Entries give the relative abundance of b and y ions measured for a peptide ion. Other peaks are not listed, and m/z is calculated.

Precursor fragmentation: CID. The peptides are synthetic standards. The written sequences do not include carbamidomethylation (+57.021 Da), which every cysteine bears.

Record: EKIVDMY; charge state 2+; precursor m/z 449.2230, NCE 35
182.081=100 (y1)
258.145=1 (b2)
313.122=22 (y2)
358.686=6 (b6^2)
371.229=1 (b3)
428.149=65 (y3)
470.297=14 (b4)
527.217=14 (y4)
585.324=4 (b5)
640.301=14 (y5)
716.365=28 (b6)

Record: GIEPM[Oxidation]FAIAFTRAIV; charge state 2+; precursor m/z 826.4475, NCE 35
458.309=3 (y4)
559.356=6 (y5)
675.847=4 (b12^2)
676.873=82 (y12^2)
691.312=2 (b6)
706.425=10 (y6)
711.366=37 (b13^2)
741.395=5 (y13^2)
762.349=4 (b7)
767.908=100 (b14^2)
777.462=17 (y7)
875.433=8 (b8)
890.546=8 (y8)
946.470=6 (b9)
961.583=4 (y9)
1093.539=4 (b10)
1108.651=3 (y10)
1194.586=2 (b11)
1350.688=2 (b12)
1352.740=6 (y12)
1421.725=4 (b13)

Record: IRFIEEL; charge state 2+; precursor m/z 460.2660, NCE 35
132.102=8 (y1)
261.145=14 (y2)
270.192=11 (b2)
330.197=3 (b5^2)
390.187=14 (y3)
394.719=52 (b6^2)
403.724=17 (y6^2)
417.261=3 (b3)
503.271=2 (y4)
530.345=38 (b4)
650.340=13 (y5)
659.388=58 (b5)
788.430=100 (b6)
806.441=8 (y6)

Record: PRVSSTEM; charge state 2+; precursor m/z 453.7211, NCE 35
150.058=27 (y1)
254.161=11 (b2)
279.101=6 (y2)
314.674=2 (b6^2)
353.230=6 (b3)
379.196=53 (b7^2)
380.149=14 (y3)
440.262=9 (b4)
467.181=2 (y4)
527.294=9 (b5)
628.341=29 (b6)
653.281=5 (y6)
757.384=100 (b7)

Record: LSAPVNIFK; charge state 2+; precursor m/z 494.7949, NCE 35
147.113=1 (y1)
201.123=21 (b2)
272.160=5 (b3)
294.181=5 (y2)
359.218=15 (y6^2)
394.737=65 (y7^2)
407.265=2 (y3)
438.253=3 (y8^2)
521.308=3 (y4)
620.377=6 (y5)
695.409=2 (b7)
717.429=100 (y6)
788.466=71 (y7)
842.477=2 (b8)
875.499=17 (y8)